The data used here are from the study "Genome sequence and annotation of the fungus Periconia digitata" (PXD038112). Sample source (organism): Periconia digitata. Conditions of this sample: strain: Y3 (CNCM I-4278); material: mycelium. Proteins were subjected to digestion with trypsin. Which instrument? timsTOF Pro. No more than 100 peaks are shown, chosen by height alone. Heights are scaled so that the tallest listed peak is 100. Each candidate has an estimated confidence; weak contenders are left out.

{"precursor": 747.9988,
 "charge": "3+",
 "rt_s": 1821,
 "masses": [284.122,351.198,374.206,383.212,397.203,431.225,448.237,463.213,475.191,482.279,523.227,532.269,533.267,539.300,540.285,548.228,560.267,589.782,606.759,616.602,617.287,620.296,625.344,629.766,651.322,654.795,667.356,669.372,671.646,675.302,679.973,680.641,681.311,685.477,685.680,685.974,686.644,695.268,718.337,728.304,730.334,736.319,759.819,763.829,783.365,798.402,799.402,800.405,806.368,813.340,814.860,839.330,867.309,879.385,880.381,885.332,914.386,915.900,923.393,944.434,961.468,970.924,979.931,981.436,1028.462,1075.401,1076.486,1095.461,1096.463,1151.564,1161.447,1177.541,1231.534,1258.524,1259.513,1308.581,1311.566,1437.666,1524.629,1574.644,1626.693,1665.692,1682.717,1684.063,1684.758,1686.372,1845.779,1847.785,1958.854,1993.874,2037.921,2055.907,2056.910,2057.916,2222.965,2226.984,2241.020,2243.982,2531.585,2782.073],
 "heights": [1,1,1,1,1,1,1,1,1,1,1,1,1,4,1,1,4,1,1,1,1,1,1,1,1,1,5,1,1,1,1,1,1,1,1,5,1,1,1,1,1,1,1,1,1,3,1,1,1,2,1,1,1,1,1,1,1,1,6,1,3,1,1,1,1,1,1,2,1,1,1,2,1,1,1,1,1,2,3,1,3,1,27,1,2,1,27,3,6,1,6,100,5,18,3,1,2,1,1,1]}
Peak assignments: 383.212 y3 +AHR, 482.279 y4 +V, 539.300 y5 +G, 667.356 y6 +Q, 798.402 y7 +M, 961.468 y8 +Y, 1076.486 y9 +D, 1177.541 y10 +T, 1308.581 y11 +M, 654.795 y11^2, 1524.629 y13 +SE, 813.340 y14^2 +T, 1682.717 y15 +G, 1845.779 y16 +Y, 923.393 y16^2, 1958.854 y17 +L, 979.931 y17^2, 2055.907 y18 +P, 1028.462 y18^2, 685.974 y18^3, 284.122 b3 +GEP, 397.203 b4 +L, 560.267 b5 +Y, 617.287 b6 +G, 718.337 b7 +T, 944.434 y8-17, 1665.692 y15-17, 914.386 y16-18^2, 970.924 y17-18^2, 2037.921 y18-18, 532.269 a5, 374.206 PLY internal, 431.225 PLYG internal, 799.402 y7 isotope, 800.405 y7 2nd isotope, 2056.910 y18 isotope
Peptide: GEPLYGTSEMTDYMQGVAHR 0.99
PTMs: none
Chemical formula: C95H144N26O33S2
Monoisotopic mass: 2240.9831 Da
Mass error: -3.8 ppm
Explained intensity: 79%
Bonds covered: 15 of 19
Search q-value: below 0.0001
Species: Periconia digitata
Observed mass: 2240.975 Da
Order not fixed by the main ion series: G1-E2, S8-E9, A18-R20